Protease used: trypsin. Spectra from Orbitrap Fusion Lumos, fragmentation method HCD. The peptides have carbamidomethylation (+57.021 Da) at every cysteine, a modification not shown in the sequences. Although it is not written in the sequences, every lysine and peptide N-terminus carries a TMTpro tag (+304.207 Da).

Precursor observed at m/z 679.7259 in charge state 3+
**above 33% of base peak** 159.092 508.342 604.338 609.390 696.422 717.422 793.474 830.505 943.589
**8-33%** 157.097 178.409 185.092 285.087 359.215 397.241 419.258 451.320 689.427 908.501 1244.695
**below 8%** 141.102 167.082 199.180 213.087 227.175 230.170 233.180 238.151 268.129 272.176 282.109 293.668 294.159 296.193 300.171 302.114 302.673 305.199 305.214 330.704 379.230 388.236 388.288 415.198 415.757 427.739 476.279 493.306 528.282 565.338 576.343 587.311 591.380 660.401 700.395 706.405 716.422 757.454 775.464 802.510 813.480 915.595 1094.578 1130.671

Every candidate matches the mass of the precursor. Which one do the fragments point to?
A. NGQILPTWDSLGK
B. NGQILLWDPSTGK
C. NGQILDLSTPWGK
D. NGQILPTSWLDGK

Option: B; peptide: NGQILLWDPSTGK. Series b and y, matched ions: 7 for A, 16 for B, 7 for C and 7 for D.

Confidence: confident
Explained peaks:
157.097	internal-PS-CO
159.092	Imm-W
167.082	internal-PS-H2O
185.092	internal-PS
199.180	internal-IL-CO
213.087	internal-DP
227.175	internal-IL
272.176	internal-LW-CO
296.193	y(3)-H2O++
300.171	internal-LW
302.114	internal-WD
305.199	y(3)++
305.214	cleaved tag
388.236	y(5)-H2O++
397.241	y(5)++
415.198	internal-LWD
419.258	b(1)
451.320	y(1)
476.279	b(2)
508.342	y(2)
528.282	internal-LLWD
576.343	a(3)
587.311	b(3)-NH3
591.380	y(3)-H2O
604.338	b(3)
609.390	y(3)
689.427	a(4)
696.422	y(4)
700.395	b(4)-NH3
717.422	b(4)
775.464	y(5)-H2O
793.474	y(5)
802.510	a(5)
813.480	b(5)-NH3
830.505	b(5)
908.501	y(6)
915.595	a(6)
943.589	b(6)
1094.578	y(7)
1244.695	b(8)